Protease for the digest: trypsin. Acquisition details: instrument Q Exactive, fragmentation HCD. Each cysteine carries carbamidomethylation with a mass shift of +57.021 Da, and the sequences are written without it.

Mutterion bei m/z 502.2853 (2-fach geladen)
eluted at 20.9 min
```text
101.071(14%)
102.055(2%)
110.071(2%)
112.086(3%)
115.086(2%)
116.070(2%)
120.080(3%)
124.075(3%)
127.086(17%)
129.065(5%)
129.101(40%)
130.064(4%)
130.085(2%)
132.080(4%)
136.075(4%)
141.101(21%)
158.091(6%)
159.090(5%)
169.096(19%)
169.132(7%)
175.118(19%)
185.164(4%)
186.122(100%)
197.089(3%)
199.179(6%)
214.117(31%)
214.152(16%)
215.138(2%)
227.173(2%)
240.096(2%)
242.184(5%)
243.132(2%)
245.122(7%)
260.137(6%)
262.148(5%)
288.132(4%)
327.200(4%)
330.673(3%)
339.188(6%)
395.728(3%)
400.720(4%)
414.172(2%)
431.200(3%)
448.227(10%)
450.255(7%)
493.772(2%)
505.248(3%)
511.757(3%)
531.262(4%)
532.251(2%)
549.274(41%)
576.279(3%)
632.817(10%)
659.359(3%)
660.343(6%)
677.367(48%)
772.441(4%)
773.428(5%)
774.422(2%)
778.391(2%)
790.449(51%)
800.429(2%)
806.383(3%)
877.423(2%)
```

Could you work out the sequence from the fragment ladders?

Neutral mass 1002.556 Da (precursor m/z 502.2853, 2+).

Reading from the C-terminal end, the y series starts at water plus a proton (19.018):
y1 175.118: +156.100 = R
y2 262.148: +87.030 = S
y3 448.227: +186.079 = W
y4 549.274: +101.047 = T
y5 677.367: +128.093 = K
y6 790.449: +113.082 = L/I
The last y ion falls 213.11 short of MH+, which corresponds to perhaps G + R, or N + V (order unknown)

The b-ion series, read from the N-terminus, with a start of 1.007 (one proton):
b2 214.117: +213.110 = perhaps G + R, or N + V (order unknown)
b3 327.200: +113.083 = L/I

That gives [gap 213.110]LKTWSR; these steps do not settle the rest. Each L may be isoleucine.

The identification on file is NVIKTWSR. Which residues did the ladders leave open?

213.110: NV, 213.111 by calculation
The peptide's calculated mass is 1002.561 Da.

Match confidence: almost certain, 99%
Labelled peaks:
175.12,y1
262.15,y2
448.23,y3
549.27,y4
677.37,y5
339.19,y5²⁺
790.45,y6
395.73,y6²⁺
214.12,b2
327.20,b3
158.09,y1-NH3
245.12,y2-NH3
431.20,y3-NH3
531.26,y4-H2O
532.25,y4-NH3
659.36,y5-H2O
660.34,y5-NH3
330.67,y5-NH3²⁺
772.44,y6-H2O
773.43,y6-NH3
197.09,b2-NH3
186.12,a2
493.77,precursor-NH3²⁺
242.18,int. IK
260.14,int. TW-CO
288.13,int. TW
112.09,imm. R-NH3
159.09,imm. W